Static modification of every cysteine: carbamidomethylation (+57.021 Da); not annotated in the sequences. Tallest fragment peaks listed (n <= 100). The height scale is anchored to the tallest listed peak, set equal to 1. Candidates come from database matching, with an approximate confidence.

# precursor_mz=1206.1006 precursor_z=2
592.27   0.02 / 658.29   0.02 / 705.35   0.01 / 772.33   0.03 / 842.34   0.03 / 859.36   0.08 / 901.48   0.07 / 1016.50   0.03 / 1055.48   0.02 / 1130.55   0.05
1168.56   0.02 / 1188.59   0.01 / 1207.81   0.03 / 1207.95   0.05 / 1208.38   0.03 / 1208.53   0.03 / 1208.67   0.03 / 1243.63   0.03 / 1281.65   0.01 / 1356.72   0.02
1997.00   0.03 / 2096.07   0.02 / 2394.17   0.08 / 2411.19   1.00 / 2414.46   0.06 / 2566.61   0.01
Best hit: EWVDQNSPVLLNDPVLCDVAK [99%]
PTMs: only the fixed ones
Molecular formula: C106H167N27O35S
Error: +1.2 ppm
Matched intensity: 80%
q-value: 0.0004
Neutral mass: 2410.187 Da
Order not fixed by the main ion series: E1-W2, D4-Q5, P8-V9, P14-V15, C17-K21
Peak identities: 592.27: y5; 705.35: y6 +L; 901.48: y8 +PV; 1016.50: y9 +D; 1130.55: y10 +N; 1243.63: y11 +L; 1356.72: y12 +L; 1997.00: y18; 2096.07: y19 +V; 658.29: b5; 772.33: b6 +N; 859.36: b7 +S; 1055.48: b9 +PV; 1168.56: b10 +L; 1281.65: b11 +L; 2411.19: precursor

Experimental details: This one is from Mus musculus. Experimental condition: material: sperm from caudal epididymis; time: 8 weeks old; multiplexed genotypes: Tmem232 knockout and wild type. Proteins were cut into peptides with trypsin. Acquisition was done on timsTOF Pro. Peaks come from MaxQuant's processed lists, in which most multiply charged fragments are given as 1+.